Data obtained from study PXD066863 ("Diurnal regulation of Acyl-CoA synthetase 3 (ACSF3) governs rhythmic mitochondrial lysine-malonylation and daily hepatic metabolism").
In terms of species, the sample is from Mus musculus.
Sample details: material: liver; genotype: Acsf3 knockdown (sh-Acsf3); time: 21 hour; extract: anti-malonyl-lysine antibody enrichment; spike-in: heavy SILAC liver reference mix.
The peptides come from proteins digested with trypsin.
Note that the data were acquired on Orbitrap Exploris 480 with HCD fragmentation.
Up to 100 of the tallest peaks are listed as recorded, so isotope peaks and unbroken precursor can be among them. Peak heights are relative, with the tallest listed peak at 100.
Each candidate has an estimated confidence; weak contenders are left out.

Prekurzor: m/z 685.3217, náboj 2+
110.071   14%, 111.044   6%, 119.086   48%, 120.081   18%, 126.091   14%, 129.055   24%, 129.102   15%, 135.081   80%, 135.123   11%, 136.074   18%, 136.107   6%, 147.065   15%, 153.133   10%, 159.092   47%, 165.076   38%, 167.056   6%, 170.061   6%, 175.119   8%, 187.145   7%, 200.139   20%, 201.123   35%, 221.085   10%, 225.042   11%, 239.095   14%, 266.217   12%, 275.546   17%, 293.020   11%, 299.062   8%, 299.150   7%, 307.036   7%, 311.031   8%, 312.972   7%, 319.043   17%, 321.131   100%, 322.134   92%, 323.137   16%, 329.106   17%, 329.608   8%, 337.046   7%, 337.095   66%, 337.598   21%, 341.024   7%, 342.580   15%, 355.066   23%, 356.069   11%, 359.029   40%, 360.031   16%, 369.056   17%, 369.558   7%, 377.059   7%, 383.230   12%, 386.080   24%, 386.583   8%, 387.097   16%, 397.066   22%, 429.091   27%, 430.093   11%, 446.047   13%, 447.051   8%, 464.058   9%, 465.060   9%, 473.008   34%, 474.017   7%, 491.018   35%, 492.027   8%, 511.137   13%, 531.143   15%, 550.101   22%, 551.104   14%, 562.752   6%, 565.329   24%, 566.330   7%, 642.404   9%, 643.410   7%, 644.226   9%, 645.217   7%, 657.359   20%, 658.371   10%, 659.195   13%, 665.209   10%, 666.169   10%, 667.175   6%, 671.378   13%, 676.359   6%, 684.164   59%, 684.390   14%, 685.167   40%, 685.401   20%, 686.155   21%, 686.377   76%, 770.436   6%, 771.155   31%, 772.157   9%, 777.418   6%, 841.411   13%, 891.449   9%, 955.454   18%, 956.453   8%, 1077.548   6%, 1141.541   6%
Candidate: DIWNM(ox)EPSDLK(+6), 90%
Chemical formula: C53[13C]6H90N14O21S | Calculated monoisotopic mass: 1368.6327 Da | Share of listed intensity explained: 12% | Backbone bonds with an ion: 6 of 10 | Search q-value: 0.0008 | From protein: Glycogen phosphorylase, liver form (Pygl, Q9ET01) | Protein positions: 824-834 | Measured neutral mass: 1368.629 Da | Order not fixed by the main ion series: D1-I2, M5-E6, P7-D9
Ion assignments:
mz,ion
135.123,y1-H2O
136.107,y1-NH3
153.133,y1
159.092,immonium W
201.123,a2
266.217,y2
562.752,y9-NH3++
565.329,y5
566.330,y5 13C
676.359,y6-H2O
841.411,y7
891.449,y8-CH4SO
955.454,y8
956.453,y8 13C
1141.541,y9